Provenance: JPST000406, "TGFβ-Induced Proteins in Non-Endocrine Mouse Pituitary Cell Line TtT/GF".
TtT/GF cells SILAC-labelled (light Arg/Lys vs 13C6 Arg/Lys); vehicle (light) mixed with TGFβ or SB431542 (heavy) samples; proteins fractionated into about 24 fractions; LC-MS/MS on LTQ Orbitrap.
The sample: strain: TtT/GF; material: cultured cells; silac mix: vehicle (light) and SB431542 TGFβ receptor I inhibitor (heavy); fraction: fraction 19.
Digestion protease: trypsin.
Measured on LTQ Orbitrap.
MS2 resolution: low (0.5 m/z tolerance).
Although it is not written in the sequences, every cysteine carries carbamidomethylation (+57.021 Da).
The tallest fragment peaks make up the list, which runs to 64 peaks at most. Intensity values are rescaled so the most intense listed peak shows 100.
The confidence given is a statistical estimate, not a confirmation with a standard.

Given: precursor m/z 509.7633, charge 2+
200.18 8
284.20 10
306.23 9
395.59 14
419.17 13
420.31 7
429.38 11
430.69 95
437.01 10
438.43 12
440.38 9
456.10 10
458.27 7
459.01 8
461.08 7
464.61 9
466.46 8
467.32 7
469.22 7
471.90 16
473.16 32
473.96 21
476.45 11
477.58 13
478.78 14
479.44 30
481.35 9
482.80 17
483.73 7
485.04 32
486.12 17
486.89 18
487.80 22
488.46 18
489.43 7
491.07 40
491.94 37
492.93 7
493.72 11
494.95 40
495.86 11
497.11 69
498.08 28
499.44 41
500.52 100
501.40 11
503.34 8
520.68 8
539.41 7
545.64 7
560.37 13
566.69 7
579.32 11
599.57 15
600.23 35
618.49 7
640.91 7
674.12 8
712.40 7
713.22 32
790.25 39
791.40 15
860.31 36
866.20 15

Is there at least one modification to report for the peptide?
Yes, it is modified: a heavy SILAC label on K9.

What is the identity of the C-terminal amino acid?
It is lysine (K).

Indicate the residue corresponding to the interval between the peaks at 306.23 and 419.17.
Gap of 112.94 observed, consistent with residue mass 113.08 for leucine or isoleucine (L/I).

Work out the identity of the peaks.
284.20: y2
440.38: y4
600.23: y5
713.22: y6
860.31: y7
430.69: y7++
306.23: b3
419.17: b4
579.32: b5
866.20: b8
500.52: precursor-H2O++

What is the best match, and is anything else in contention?
#1 SAFLCGVMK[Label:13C(6)] (99%)

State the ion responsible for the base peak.
m/z 500.52 is due to precursor-H2O++, that is, the whole peptide after loss of water.

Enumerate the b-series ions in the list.
b3, b4, b5 and b8.